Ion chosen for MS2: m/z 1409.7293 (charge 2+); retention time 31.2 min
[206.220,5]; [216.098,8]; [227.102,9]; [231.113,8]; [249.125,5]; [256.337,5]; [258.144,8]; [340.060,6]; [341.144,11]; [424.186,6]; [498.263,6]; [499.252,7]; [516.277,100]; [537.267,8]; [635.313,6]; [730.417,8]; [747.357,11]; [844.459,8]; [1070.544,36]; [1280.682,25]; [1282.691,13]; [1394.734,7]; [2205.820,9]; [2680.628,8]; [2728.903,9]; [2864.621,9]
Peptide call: FTVGIYDDVTNLSLPLPENTLPNSAK
Assignment confidence: 60%
Other possibilities: none
Observed mass: 2817.444 Da
Peak annotations: 216.098 = internal TN | 227.102 = internal PE | 231.113 = b2-18 | 249.125 = b2 | 258.144 = internal TVG | 341.144 = internal PEN | 498.263 = y5-18 | 499.252 = y5-17 | 516.277 = y5 | 730.417 = y7 | 844.459 = y8 | 1070.544 = y10 | 1280.682 = y12

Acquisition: Proteins were cut into peptides with trypsin. Dissociation method: HCD.